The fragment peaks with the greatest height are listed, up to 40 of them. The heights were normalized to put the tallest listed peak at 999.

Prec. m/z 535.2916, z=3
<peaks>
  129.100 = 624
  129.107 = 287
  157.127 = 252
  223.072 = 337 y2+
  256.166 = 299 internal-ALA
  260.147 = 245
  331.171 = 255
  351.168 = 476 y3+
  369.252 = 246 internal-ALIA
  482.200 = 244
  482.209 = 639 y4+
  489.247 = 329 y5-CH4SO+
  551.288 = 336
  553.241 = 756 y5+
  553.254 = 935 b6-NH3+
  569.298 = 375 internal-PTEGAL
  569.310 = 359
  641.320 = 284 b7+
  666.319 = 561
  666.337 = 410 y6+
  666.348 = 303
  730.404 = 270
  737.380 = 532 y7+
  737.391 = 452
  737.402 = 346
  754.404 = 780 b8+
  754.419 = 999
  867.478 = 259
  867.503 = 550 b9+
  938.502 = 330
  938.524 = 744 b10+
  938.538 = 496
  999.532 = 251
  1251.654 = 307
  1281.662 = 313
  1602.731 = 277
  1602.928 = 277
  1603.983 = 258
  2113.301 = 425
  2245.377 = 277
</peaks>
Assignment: GKPTEGALIALAMKM(+15.99)G
ID confidence: 95%
Matched intensity: 46%
Bonds covered: 8 of 15
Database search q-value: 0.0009
Protein match: Calcium-transporting ATPase type 2C member 1 (ATP2C1, P98194)
Protein positions: 423-438
Observed mass: 1602.853 Da
Order not fixed by the main ion series: G1-A7, M15-G16

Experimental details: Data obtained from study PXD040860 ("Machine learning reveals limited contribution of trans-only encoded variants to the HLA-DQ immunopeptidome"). The biological material was derived from Homo sapiens. HLA-DQ affinity purification with SPVL3 antibody from cell pellets, acid elution, offline C18 RP-HPLC fractionation at pH 2 (2-min fractions), with iRT peptides added; nanoLC C18 gradient, TripleTOF 5600, positive mode IDA with CID. The sample: run type: fraction series; strain: IHW09013; material: HLA-homozygous B lymphoblastoid cells; medium: RPMI with 15% fetal bovine serum and sodium pyruvate; extract: HLA-DQ-bound peptides (SPVL3 antibody affinity eluate); fraction: RP-HPLC fraction 26. Take into account that no protease digestion was applied to these peptides. The instrument in this experiment was TripleTOF 5600.